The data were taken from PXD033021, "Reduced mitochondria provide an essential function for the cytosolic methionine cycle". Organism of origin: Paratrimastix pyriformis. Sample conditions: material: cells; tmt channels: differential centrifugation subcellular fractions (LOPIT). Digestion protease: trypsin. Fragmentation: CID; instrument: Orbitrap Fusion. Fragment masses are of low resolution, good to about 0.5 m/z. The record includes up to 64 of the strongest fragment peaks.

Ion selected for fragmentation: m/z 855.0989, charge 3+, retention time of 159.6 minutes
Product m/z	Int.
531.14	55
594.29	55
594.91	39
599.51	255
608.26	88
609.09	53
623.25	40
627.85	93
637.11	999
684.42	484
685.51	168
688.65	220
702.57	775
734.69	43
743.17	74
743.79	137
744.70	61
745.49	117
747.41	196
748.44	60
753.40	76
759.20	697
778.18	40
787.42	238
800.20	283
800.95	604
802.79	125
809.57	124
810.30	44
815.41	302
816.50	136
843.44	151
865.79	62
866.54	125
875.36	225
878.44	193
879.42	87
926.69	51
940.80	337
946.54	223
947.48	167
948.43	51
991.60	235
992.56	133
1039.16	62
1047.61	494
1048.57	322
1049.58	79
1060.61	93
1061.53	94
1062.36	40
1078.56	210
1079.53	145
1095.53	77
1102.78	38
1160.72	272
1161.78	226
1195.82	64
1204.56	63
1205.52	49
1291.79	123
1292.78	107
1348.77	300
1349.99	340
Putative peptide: [+229.1629]-MGLSEMISHGMLTMMPVLAER, 99%
PTMs: a TMT 6/10/11-plex tag on the N-terminus
Formula: C106[13C]4H188N27[15N]O31S5
Calculated mass: 2562.2703 Da
Precursor error: +1.8 ppm
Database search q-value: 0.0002
Protein: ERBB-3 BINDING PROTEIN 1 (PAPYR_8289, A0ABQ8UAZ9)
Species: Paratrimastix pyriformis
Residues the ladder does not order: M1-E5, P16-R21
Peaks accounted for:
608.26: b9++
627.85: b10-H2O++
637.11: b10++
684.42: y6
685.51: y6 M+1
702.57: b11++
743.79: y13++
747.41: b5
748.44: b5 M+1
759.20: b12++
809.57: b13++
815.41: y7
816.50: y7 M+1
843.44: y15++
875.36: b14++
878.44: b6
879.42: b6 M+1
940.80: b15++
946.54: y8
947.48: y8 M+1
991.60: b7
992.56: b7 M+1
1047.61: y9
1048.57: y9 M+1
1060.61: b8-H2O
1078.56: b8
1079.53: b8 M+1
1160.72: y10
1161.78: y10 M+1
1291.79: y11
1292.78: y11 M+1
1348.77: y12